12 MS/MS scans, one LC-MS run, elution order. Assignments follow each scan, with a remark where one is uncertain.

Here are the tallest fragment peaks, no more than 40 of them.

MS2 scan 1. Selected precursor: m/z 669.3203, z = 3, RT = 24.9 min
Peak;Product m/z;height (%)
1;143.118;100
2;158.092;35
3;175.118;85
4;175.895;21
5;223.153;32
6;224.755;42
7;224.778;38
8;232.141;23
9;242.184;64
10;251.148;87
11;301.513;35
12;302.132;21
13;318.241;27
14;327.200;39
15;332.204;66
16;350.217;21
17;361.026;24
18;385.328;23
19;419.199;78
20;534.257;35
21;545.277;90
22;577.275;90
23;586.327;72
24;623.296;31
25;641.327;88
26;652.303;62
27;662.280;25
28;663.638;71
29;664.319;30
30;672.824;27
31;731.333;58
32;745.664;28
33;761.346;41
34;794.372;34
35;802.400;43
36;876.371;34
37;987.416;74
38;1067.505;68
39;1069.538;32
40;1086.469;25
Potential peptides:
#1 RFN(deam)GGEAQRLDTDAGGQGR (40%)
Precursor neutral mass: 2004.939 Da
Identified fragments: y6 (545.28), y1 (175.12), b3 (419.20), p-NH3+++ (663.64), b13++ (731.33), y8 (761.35), y1-NH3 (158.09), y9 (876.37), y16++ (794.37), b11++ (623.30), y13-NH3++ (664.32), y13++ (672.82), b6 (662.28), y2 (232.14)

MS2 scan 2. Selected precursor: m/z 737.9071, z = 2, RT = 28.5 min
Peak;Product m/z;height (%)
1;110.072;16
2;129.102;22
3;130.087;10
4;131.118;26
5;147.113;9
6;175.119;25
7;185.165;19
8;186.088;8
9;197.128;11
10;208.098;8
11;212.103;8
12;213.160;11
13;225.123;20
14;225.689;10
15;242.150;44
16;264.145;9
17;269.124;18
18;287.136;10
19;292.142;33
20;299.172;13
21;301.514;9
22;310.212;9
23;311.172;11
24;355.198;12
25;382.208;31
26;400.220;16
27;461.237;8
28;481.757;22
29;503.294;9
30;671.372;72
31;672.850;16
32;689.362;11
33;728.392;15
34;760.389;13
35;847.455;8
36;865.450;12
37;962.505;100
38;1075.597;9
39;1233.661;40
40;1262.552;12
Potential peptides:
#1 IQGTIPH(cam)PIQGEK (75%)
Precursor neutral mass: 1473.800 Da
Identified fragments: y8 (962.51), y6 (671.37), b2 (242.15), y11 (1233.66), internal PH(cam) (292.14), b4-H2O (382.21), y1-H2O (129.10), y8++ (481.76), b2-NH3 (225.12), internal QGT-H2O (269.12), immonium H (110.07), y12-NH3++ (672.85), b4 (400.22), b3 (299.17), y7 (865.45), internal QGT (287.14), y1-NH3 (130.09), internal PH(cam)-CO (264.15), y1 (147.11), y9 (1075.60), y4 (461.24), internal QG (186.09)

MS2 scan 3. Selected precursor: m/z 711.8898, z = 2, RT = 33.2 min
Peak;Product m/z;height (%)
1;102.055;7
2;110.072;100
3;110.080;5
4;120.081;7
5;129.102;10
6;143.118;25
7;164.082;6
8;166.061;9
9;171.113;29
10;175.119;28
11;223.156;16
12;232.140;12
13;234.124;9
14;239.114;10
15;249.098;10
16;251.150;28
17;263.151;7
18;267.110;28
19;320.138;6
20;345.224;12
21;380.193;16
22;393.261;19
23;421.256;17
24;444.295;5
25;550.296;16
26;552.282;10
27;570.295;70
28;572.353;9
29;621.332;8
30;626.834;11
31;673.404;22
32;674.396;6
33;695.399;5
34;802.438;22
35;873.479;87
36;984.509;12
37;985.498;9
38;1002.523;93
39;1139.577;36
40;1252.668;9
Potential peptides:
#1 AVLHEAETQVLGR (99%)
Chemical formula: C61H103N19O20
Monoisotopic mass: 1421.7627 Da
Error: +1.7 ppm
Precursor neutral mass: 1421.765 Da
Termini: one end was not made by the enzyme
Order taken from the database: A1-V2
Identified fragments: immonium H (110.07), y9 (1002.52), y8 (873.48), y10++ (570.30), y10 (1139.58), b2 (171.11), internal LH (251.15), y1 (175.12), internal HE (267.11), a2 (143.12), y7 (802.44), y6 (673.40), a4 (393.26), b4 (421.26), internal LH-CO (223.16), internal LHE (380.19), b5 (550.30), y2 (232.14), y9-H2O (984.51), y3 (345.22), y11++ (626.83), internal HE-H2O (249.10), internal HE-CO (239.11), y11 (1252.67), y9-NH3 (985.50), y5 (572.35), b6 (621.33), immonium E (102.06), y4 (444.30)

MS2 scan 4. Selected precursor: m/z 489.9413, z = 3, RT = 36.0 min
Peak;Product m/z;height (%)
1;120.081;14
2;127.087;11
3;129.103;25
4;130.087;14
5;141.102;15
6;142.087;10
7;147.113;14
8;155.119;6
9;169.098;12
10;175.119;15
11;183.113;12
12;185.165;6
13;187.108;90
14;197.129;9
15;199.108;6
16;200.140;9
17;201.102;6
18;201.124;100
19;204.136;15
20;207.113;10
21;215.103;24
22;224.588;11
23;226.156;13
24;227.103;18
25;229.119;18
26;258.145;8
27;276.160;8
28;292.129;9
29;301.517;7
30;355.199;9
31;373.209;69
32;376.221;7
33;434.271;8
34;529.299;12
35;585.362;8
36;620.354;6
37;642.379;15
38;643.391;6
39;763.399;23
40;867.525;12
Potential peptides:
#1 DLVDGTPK(cam)PVLEK (40%)
Precursor neutral mass: 1466.802 Da
Identified fragments: a2 (201.12), y1-H2O (129.10), b2 (229.12), y1-NH3 (130.09), y1 (147.11), y7 (867.53), y2-H2O (258.15), y5 (585.36), y7++ (434.27), y2 (276.16), y11++ (620.35)

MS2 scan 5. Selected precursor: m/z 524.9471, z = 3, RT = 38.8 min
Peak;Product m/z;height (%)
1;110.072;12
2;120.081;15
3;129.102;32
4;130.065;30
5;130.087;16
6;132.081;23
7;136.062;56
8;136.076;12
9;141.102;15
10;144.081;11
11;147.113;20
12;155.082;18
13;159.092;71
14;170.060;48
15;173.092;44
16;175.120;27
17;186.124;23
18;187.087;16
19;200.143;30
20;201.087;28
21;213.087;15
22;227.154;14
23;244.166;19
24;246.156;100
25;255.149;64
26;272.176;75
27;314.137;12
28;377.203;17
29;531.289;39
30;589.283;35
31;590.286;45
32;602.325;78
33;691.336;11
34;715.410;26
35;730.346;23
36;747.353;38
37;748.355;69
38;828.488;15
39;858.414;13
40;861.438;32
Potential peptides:
#1 AEETEK(cam)LIAGIDAR (45%)
#2 AEE(cam)TEKLIAGIDAR (10%)
#3 AEETE(cam)KLIAGIDAR (10%)
#4 (cam)-AEETEKLIAGIDAR (5%)
Same sequence; the site is what is uncertain.
Precursor neutral mass: 1571.819 Da
Identified fragments, taking the likeliest candidate: y2 (246.16), y6 (602.33), a2 (173.09), y5 (531.29), b2 (201.09), y1 (175.12), y7 (715.41), y8 (828.49), b7 (858.41)

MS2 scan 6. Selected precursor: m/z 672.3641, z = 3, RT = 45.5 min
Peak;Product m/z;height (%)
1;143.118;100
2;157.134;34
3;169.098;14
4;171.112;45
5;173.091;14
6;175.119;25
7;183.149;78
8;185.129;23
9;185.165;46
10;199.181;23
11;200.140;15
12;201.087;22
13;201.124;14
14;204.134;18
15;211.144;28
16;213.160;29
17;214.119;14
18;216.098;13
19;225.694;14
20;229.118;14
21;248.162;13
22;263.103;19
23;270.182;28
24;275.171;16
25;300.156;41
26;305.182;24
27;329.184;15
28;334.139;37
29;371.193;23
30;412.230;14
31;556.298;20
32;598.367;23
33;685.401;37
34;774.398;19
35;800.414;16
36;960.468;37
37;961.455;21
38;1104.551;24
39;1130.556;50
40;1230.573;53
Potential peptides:
#1 AVEAVSGALLEQAKDVETK(cam) (25%)
#2 AVEAVSGALLEQAK(cam)DVETK (10%)
Same sequence; the site is what is uncertain.
Precursor neutral mass: 2014.070 Da
Identified fragments, taking the likeliest candidate: a2 (143.12), b2 (171.11), b3 (300.16), y9 (1104.55), y2 (305.18), b4 (371.19), y1 (204.13), internal SGAL (329.18), internal SGA (216.10)

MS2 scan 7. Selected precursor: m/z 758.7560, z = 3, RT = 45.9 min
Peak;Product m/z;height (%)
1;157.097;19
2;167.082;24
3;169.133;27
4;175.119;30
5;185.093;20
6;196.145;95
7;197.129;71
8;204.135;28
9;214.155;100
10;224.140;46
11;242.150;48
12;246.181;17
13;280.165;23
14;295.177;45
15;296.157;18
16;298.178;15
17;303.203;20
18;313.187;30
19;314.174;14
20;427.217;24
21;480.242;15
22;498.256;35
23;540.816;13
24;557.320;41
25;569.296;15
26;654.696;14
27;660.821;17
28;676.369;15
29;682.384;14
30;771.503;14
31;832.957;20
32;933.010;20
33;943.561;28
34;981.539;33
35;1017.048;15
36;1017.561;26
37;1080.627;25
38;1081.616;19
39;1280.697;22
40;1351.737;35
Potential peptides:
#1 QIAPSLEAIAAEHGDKIQVVK(cam) (55%)
#2 QIAPSLEAIAAEHGDK(cam)IQVVK (15%)
Same sequence; the site is what is uncertain.
Precursor neutral mass: 2273.246 Da
Identified fragments, taking the likeliest candidate: a2 (214.16), b2 (242.15), b2-H2O (224.14), b3-H2O (295.18), internal PSLEA (498.26), y12 (1351.74), y18++ (981.54), b3 (313.19), y8 (943.56), y1 (204.14), y9 (1080.63), internal PSLE (427.22), internal PS-H2O (167.08), internal PSL-H2O (280.17), y11 (1280.70), internal PS (185.09), y15++ (832.96), y17++ (933.01), y2 (303.20), internal PS-CO (157.10), b3-NH3 (296.16), b5-NH3 (480.24), y12++ (676.37), internal PSL (298.18), y19++ (1017.05), y6 (771.50), internal LEA (314.17), y18+++ (654.70), y9++ (540.82)

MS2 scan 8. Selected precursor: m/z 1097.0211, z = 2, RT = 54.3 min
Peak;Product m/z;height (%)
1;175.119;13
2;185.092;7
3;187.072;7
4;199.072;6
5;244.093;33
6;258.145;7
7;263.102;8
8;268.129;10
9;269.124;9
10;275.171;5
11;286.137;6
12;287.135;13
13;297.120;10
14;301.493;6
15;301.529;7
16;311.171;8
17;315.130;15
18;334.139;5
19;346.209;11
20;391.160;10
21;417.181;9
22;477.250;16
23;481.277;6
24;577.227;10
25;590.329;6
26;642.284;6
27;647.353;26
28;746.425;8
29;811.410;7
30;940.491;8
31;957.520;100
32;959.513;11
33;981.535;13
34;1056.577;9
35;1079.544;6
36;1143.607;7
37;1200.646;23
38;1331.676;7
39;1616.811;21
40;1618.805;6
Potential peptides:
#1 AN(deam)GAFDPSTMGSVPNVGLMAQK (95%)
Chemical formula: C93H149N25O32S2
Monoisotopic mass: 2192.0242 Da
Error: +1.6 ppm
Precursor neutral mass: 2192.028 Da
Order taken from the database: A1-N2, F5-D6, P7-T9, P14-N15, Q21-K22
Identified fragments: y9 (957.52), b3 (244.09), y6 (647.35), y12 (1200.65), y16 (1616.81), y4 (477.25), b4 (315.13), a4 (287.14), y3 (346.21), b6 (577.23), b4-H2O (297.12), internal N(deam)GAF (391.16), internal PSTM (417.18), y10 (1056.58), y7 (746.43), internal FD (263.10), internal VPN (311.17), y9-NH3 (940.49), y11 (1143.61), y13 (1331.68), y2-NH3 (258.15), b2 (187.07), internal PS (185.09), y5 (590.33), internal PNVGL (481.28), y2 (275.17), internal AFD (334.14)

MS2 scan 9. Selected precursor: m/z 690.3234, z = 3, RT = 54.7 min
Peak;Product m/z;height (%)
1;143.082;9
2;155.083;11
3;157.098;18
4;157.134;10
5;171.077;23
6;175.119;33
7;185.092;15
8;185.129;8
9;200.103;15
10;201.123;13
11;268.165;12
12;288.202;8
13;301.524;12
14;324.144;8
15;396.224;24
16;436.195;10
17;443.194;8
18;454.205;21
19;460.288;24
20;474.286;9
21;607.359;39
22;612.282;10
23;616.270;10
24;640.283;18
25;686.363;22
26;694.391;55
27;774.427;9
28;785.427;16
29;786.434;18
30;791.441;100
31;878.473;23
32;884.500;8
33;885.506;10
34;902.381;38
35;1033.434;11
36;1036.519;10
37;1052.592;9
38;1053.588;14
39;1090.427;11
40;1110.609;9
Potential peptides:
#1 (cam)-GTTHWFDMGTSPSFTAIR (65%)
#2 GTTH(cam)WFDMGTSPSFTAIR (10%)
Same sequence; the site is what is uncertain.
Precursor neutral mass: 2067.948 Da
Identified fragments, taking the likeliest candidate: y7 (791.44), y6 (694.39), y5 (607.36), b7 (902.38), y1 (175.12), y7++ (396.22), y4 (460.29), y8 (878.47), b4 (454.21), b5 (640.28), internal SP-CO (157.10), internal SP (185.09), b4-H2O (436.20), internal AI-CO (157.13), y2 (288.20), internal AI (185.13), internal HW (324.14)

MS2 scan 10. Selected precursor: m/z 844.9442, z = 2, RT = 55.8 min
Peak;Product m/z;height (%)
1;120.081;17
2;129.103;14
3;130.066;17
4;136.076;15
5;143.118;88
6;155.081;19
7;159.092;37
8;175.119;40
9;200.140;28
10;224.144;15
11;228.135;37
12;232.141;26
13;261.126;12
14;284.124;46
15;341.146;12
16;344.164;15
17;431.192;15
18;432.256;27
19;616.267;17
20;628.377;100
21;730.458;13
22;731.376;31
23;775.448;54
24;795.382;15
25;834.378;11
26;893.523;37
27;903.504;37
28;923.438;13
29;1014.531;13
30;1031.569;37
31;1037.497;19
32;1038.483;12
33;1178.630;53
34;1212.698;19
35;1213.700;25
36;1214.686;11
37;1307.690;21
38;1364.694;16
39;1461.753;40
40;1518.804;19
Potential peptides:
#1 (cam)-IGPGEFQQFPVSLGR (70%)
Precursor neutral mass: 1687.874 Da
Identified fragments: y6 (628.38), a1 (143.12), y7 (775.45), y10 (1178.63), internal PGE (284.12), y13 (1461.75), y1 (175.12), y8 (903.50), y9 (1031.57), b2 (228.14), y13++ (731.38), a2 (200.14), y4 (432.26), y2 (232.14), y11 (1307.69), internal GP (155.08), immonium F (120.08), y12 (1364.69), internal PGEF (431.19), y9-NH3 (1014.53), internal GPGE (341.15)

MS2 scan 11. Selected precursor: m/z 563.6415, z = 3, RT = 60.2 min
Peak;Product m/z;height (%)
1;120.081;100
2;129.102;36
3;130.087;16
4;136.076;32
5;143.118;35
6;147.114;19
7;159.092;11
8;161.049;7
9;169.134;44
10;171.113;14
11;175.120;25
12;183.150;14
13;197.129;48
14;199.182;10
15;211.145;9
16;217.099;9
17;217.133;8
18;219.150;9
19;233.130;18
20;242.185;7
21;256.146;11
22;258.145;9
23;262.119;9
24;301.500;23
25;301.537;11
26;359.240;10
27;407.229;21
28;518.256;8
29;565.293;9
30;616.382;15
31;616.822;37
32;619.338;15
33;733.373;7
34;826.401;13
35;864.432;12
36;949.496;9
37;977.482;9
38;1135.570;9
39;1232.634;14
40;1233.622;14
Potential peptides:
#1 LPVFPWDK(cam)LEPYK (60%)
#2 LPVFPWD(cam)KLEPYK (10%)
Same sequence; the site is what is uncertain.
Precursor neutral mass: 1687.903 Da
Identified fragments, taking the likeliest candidate: immonium F (120.08), internal PV (197.13), internal PV-CO (169.13), y9++ (616.82), y1-H2O (129.10), immonium Y (136.08), y3 (407.23), y1 (147.11), y1-NH3 (130.09), y9 (1232.63), a2 (183.15), immonium W (159.09), y7 (949.50), y8 (1135.57), b2 (211.15), y4-H2O (518.26)

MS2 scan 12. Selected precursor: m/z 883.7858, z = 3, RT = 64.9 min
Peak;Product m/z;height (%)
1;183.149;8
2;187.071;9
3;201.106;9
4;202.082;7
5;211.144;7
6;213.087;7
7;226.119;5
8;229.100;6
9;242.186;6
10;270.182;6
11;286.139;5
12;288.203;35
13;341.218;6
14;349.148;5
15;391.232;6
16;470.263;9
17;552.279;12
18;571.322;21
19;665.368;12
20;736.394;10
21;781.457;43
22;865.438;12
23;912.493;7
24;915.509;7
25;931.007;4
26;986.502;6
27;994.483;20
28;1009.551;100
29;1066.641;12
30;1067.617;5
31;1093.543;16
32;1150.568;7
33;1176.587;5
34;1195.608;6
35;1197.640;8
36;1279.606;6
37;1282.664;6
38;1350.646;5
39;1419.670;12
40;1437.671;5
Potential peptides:
#1 TAIHEIAEEVGEASW(ox)PMPLPADLR with an M+1 precursor (90%)
Chemical formula: C117H182N30O38S
Monoisotopic mass: 2647.2952 Da
Precursor neutral mass: 2648.336 Da (M+1 peak)
Order taken from the database: T1-E5, P18-L19, P20-D22, L23-R24
Identified fragments: y9 (1009.55), y7 (781.46), y2 (288.20), y5 (571.32), b9 (994.48), b10 (1093.54), b8 (865.44), b6 (665.37), b5 (552.28), b14-H2O (1419.67), b7 (736.39), internal GE (187.07), internal PM-CO (201.11), internal PL-CO (183.15), internal PL (211.14), b11 (1150.57), y8 (912.49), internal PM (229.10), b12 (1279.61), y7++ (391.23), b14 (1437.67), internal EVG (286.14), b13 (1350.65)

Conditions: Derived from Streptomyces peucetius subsp. caesius. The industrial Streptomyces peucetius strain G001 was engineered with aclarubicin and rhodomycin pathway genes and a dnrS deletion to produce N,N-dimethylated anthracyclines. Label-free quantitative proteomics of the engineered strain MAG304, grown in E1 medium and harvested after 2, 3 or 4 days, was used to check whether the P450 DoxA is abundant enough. Cleavage enzyme: trypsin. Peptides were fragmented with HCD and the spectra were recorded on Q Exactive HF.